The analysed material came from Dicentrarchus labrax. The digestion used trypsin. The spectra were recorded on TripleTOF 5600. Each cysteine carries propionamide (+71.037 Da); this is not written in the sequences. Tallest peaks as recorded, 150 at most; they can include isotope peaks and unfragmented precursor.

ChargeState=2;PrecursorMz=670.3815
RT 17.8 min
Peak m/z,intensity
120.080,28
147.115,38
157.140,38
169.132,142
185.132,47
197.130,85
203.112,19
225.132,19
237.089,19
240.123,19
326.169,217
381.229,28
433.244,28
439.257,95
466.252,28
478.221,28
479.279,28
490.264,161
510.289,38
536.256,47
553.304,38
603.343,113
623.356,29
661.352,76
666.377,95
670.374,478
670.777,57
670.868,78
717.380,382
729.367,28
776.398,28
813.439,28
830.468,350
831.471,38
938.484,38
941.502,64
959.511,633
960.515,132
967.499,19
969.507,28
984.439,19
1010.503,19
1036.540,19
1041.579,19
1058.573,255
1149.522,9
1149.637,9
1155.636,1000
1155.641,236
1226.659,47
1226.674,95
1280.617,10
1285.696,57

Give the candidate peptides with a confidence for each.
IAPVEINIGNTAK (prob. 0.99)

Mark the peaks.
m/z 147.12: y1
m/z 433.24: y4
m/z 490.26: y5
m/z 603.34: y6
m/z 717.38: y7
m/z 830.47: y8
m/z 959.51: y9
m/z 1058.57: y10
m/z 1155.64: y11
m/z 1226.67: y12
m/z 185.13: b2
m/z 510.29: b5
m/z 813.44: y8-NH3
m/z 941.50: y9-H2O
m/z 169.13: int(PV-CO)
m/z 197.13: int(PV)
m/z 326.17: int(PVE)
m/z 439.26: int(PVEI)
m/z 666.38: int(PVEINI)
m/z 831.47: y8 M+1
m/z 960.52: y9 M+1